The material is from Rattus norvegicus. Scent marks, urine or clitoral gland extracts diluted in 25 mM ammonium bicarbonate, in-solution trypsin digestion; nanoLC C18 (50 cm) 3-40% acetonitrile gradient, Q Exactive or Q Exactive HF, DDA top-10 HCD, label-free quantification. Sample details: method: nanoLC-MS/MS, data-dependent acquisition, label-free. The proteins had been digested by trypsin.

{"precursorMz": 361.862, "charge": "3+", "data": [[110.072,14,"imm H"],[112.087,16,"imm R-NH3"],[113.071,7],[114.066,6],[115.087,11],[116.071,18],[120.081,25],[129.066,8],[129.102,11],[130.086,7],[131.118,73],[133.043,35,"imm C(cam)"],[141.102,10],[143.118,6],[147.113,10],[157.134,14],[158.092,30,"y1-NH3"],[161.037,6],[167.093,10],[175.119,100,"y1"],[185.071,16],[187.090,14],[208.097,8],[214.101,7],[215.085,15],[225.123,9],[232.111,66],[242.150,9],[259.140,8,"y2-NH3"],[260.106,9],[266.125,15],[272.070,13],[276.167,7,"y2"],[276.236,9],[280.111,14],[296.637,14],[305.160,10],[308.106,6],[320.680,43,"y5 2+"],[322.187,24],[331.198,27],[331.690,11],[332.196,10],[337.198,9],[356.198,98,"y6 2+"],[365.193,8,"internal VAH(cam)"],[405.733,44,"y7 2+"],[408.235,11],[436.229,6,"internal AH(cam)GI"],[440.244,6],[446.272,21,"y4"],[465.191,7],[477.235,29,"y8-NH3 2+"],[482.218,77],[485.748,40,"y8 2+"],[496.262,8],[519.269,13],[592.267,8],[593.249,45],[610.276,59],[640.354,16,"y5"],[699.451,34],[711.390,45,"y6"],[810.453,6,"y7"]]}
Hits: {"LC(cam)VAH(cam)GITR": "75%"}
Precursor neutral mass: 1082.564 Da